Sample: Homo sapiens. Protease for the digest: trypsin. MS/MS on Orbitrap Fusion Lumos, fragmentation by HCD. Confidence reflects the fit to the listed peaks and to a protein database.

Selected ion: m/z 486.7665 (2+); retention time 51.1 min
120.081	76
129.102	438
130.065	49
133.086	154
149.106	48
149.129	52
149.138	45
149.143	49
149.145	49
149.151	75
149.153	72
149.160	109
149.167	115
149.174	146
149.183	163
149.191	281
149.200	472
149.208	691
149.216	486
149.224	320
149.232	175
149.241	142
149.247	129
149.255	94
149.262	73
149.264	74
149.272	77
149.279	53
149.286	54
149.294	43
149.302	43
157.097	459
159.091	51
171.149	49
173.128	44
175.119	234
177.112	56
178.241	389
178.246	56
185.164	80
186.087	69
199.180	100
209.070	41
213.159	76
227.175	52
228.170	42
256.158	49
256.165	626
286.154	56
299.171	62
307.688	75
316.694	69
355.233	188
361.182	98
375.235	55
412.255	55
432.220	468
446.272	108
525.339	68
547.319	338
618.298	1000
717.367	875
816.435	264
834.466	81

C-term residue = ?
Residue: arginine (R).

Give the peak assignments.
[(175.12, "y(1)"), (361.18, "y(3)"), (432.22, "y(4)"), (618.30, "y(5)"), (717.37, "y(6)"), (816.44, "y(7)"), (157.10, "b(1)"), (256.17, "b(2)"), (355.23, "b(3)"), (129.10, "a(1)"), (228.17, "a(2)"), (286.15, "VW internal"), (159.09, "W immonium")]

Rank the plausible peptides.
{"[+43.0058]-LVVWAADR": "strong"}

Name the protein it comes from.
Methylcrotonoyl-CoA carboxylase subunit alpha, mitochondrial (MCCC1, Q96RQ3), residues 437 to 444.